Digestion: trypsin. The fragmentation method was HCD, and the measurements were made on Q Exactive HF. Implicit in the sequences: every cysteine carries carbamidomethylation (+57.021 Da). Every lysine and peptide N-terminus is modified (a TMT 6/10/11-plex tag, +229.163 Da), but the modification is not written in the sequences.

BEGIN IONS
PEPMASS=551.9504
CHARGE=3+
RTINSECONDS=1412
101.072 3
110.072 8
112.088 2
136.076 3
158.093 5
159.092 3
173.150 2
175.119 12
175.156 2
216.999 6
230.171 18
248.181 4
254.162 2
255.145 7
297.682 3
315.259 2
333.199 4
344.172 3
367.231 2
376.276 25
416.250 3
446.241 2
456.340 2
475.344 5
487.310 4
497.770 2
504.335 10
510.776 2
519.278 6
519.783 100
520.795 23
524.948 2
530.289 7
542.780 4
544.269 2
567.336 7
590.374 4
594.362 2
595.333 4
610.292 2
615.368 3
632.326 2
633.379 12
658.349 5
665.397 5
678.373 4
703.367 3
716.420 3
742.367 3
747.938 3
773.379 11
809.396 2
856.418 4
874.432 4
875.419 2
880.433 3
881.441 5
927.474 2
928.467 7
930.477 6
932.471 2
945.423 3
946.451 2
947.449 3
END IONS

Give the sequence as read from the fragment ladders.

The precursor's neutral mass is 1652.829 Da, given m/z 551.9504 and charge 3+.

y series, read from the C-terminus, beginning at water plus a proton (19.018):
y1 376.276: +357.258 = K(+229.16)
y2 504.335: +128.059 = Q
y3 633.379: +129.044 = E
Remainder from the last y ion to MH+: 1020.46 = a stretch of undetermined residues

Reading the b ions from the N-terminus, with a proton (1.007) as the start:
b1 416.250: +415.243 = W with the terminal +229.16
b2 530.289: +114.039 = N
b3 658.349: +128.060 = Q
b4 773.379: +115.030 = D
b5 874.432: +101.053 = T

Joining the ladders at b 874.432 and y 633.379: 147.03 = M(+15.99)

The spectrum matches WNQDTM(+15.99)EQK, whose calculated mass is 1652.823 Da.

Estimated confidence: 99%
What each peak is:
- 376.276: y1
- 504.335: y2
- 633.379: y3
- 416.250: b1
- 530.289: b2
- 658.349: b3
- 773.379: b4
- 874.432: b5
- 487.310: y2-17
- 615.368: y3-18
- 716.420: y4-64
- 856.418: b5-18
- 101.072: Q immonium
- 159.092: W immonium
- 230.171: tag ion